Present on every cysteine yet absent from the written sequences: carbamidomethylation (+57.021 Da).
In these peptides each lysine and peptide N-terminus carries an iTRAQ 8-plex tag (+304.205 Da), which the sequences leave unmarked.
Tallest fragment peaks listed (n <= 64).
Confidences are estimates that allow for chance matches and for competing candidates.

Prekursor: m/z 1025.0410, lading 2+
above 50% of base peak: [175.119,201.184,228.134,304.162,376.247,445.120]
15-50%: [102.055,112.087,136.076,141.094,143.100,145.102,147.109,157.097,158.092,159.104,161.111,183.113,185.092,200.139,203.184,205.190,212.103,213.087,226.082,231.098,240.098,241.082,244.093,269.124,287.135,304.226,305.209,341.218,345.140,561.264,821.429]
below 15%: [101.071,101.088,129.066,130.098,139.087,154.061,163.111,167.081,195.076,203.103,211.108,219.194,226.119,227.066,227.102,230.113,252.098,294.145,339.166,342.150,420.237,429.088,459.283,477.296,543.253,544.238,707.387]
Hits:
* ATTENLLNLVDQEER	99%
Elemental formula: C79[13C]7H145N24[15N]O32
Precursor mass error: -0.9 ppm
Matched intensity: 33%
Bond coverage: 7 of 14
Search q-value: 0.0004
Matched peaks: y1 at 175.119; y2 at 304.162; y4 at 561.264; b1 at 376.247; b2 at 477.296; b4 at 707.387; b5 at 821.429; y1-NH3 at 158.092; y2-NH3 at 287.135; y4-H2O at 543.253; y4-NH3 at 544.238; b2-H2O at 459.283; internal-NLL at 341.218; internal-TEN at 345.140; Q immonium at 101.071; E immonium at 102.055; R-NH3 immonium at 112.087; whole tag at 305.209

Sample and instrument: Origin (species): Rattus rattus. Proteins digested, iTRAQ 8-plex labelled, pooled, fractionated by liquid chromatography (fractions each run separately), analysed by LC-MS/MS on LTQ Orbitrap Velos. Experimental condition: material: INS-1E insulinoma cells; strain: INS-1E. The proteins had been digested by trypsin. Acquisition: HCD on LTQ Orbitrap Velos.